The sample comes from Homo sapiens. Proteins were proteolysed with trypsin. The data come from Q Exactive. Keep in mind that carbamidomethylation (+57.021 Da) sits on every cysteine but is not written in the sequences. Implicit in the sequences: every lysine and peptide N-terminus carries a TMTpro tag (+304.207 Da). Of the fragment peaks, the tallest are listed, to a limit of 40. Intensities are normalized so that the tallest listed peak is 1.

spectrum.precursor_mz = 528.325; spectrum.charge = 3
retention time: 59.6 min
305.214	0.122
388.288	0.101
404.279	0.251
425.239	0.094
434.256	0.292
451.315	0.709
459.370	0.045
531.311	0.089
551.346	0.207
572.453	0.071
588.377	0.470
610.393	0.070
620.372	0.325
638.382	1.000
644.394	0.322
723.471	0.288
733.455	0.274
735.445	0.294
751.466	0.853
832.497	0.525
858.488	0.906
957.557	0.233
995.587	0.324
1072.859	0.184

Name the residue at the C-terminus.
The residue is lysine (K).

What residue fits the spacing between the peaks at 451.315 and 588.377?
gap=137.062; residue=histidine (H); residue mass=137.059

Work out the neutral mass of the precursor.
From (m/z − 1.00728) × 3 we get 1581.953 Da.

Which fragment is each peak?
305.214	cleaved tag
404.279	b1
451.315	y1
551.346	b2
588.377	y2
610.393	a3
620.372	b3-H2O
638.382	b3
723.471	a4
733.455	b4-H2O
735.445	y3
751.466	b4
832.497	y4
995.587	b6

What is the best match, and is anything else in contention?
VFSIPFHK, 0.99

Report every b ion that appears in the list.
b1, b2, b3, b4 and b6.

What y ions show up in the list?
y1, y2, y3 and y4.